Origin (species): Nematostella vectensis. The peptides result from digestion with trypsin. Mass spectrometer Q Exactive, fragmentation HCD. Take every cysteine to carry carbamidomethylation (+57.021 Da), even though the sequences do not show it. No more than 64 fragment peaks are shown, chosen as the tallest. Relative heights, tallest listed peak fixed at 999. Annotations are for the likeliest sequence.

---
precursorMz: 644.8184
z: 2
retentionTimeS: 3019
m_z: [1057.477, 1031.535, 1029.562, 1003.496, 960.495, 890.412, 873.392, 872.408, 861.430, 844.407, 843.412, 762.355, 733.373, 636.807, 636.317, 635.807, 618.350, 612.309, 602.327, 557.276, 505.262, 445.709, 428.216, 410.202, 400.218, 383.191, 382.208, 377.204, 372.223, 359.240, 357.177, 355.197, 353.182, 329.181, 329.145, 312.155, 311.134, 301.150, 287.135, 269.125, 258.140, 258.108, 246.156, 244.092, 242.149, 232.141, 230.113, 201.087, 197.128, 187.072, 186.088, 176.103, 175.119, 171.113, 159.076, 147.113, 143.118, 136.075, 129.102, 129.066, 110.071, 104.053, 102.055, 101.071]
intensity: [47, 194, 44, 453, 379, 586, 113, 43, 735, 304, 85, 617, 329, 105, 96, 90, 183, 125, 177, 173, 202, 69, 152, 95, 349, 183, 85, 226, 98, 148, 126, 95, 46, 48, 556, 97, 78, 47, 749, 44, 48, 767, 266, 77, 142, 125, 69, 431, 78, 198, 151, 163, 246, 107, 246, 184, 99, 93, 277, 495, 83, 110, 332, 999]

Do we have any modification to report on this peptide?
No, none to report.

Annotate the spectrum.
147.11,y1 +K
377.20,y3 +TE
505.26,y4 +Q
618.35,y5 +I
733.37,y6 +D
861.43,y7 +Q
960.50,y8 +V
1031.54,y9 +A
129.07,b2 +AG
258.11,b3 +E
329.15,b4 +A
428.22,b5 +V
129.10,y1-H2O
843.41,y7-H2O
844.41,y7-NH3
311.13,b4-H2O
410.20,b5-H2O
101.07,a2
230.11,a3
301.15,a4
400.22,a5
636.32,prec-NH3^2
143.12,int. AV-CO
159.08,int. GE-CO
171.11,int. AV
187.07,int. GE
201.09,int. EA
242.15,int. IQ
244.09,int. QD
357.18,int. QDI
102.06,E immonium

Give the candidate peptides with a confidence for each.
1) AGEAVQDIQTEK (confidence 90%)

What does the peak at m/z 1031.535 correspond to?
The signal at m/z 1031.535 corresponds to y9, namely the last 9 residues (AVQDIQTEK), charge 1+.